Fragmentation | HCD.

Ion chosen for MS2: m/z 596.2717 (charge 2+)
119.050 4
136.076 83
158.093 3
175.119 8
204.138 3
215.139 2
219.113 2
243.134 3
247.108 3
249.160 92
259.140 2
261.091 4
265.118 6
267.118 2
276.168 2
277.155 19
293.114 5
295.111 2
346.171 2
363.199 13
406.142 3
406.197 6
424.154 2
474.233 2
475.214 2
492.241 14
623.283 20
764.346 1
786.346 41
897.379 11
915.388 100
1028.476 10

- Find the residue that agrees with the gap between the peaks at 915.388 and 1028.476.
  The separation is 113.088, consistent with leucine or isoleucine (L/I) at residue mass 113.084.

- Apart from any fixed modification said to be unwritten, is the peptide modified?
  No.

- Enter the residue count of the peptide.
  Number of residues: 9.

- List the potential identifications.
  - YIEYMESTR - very strong, 99%

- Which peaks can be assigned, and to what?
  - y1 +R, 175.119
- y2 +T, 276.168
- y3 +S, 363.199
- y4 +E, 492.241
- y5 +M, 623.283
- y6 +Y, 786.346
- y7 +E, 915.388
- y8 +I, 1028.476
- b2 +YI, 277.155
- b3 +E, 406.197
- y1-NH3, 158.093
- y3-NH3, 346.171
- y4-H2O, 474.233
- y4-NH3, 475.214
- y7-H2O, 897.379
- a2, 249.160
- int(IE-CO), 215.139
- int(IE), 243.134
- int(ME), 261.091
- int(EY-CO), 265.118
- int(YM-CO), 267.118
- int(EY), 293.114
- int(YM), 295.111
- int(EYM-H2O), 406.142
- int(EYM), 424.154
- imm(Y), 136.076

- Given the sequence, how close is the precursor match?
  That is an error of +0.9 ppm, since the calculated m/z is 596.2712.